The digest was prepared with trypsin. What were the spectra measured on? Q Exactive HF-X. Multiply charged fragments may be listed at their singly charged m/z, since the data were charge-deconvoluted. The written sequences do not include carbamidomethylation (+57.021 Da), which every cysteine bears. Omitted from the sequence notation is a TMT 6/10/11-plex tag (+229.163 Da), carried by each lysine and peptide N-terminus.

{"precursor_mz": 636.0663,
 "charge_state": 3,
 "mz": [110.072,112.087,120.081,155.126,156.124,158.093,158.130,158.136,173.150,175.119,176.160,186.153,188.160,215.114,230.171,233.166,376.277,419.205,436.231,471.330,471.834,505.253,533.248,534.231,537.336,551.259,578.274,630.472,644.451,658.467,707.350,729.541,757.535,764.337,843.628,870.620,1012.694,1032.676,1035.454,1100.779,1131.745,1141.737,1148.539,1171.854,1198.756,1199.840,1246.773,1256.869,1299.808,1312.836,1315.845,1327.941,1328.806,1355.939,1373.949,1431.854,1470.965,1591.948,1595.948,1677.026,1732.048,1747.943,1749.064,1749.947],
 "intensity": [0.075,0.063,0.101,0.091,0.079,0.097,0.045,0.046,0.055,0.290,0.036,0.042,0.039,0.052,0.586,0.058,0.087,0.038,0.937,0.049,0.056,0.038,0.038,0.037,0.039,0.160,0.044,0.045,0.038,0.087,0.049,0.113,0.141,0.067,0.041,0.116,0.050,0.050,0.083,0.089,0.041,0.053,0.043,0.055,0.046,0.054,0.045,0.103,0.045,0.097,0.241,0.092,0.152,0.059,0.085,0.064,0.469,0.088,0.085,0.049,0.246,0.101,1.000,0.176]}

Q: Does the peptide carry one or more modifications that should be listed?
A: Yep: deamidation on N8.

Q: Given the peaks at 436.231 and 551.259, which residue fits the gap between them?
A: Gap: 115.028 | Match: asparagine (N) with deamidation | Residue mass: 115.027

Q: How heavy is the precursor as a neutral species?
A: The calculation (m/z − 1.00728) × 3 returns 1905.177 Da.

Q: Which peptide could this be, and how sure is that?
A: GKVKVGVN(+0.98)GFGR 99%

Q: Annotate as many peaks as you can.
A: R-NH3 immonium = 112.087, F immonium = 120.081, y1-NH3 = 158.093, y1 = 175.119, y2-NH3 = 215.114, tag ion = 230.171, y4-NH3 = 419.205, y4 = 436.231, y5-NH3 = 534.231, y5 = 551.259, b2 = 644.451, y7 = 707.350, b4 = 1100.779, a5 = 1171.854, b5 = 1199.840, b6 = 1256.869, a7 = 1327.941, b7 = 1355.939, b8 = 1470.965

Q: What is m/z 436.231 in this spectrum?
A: At m/z 436.231 the ion is y4, which denotes the last 4 residues (GFGR), charge 1+.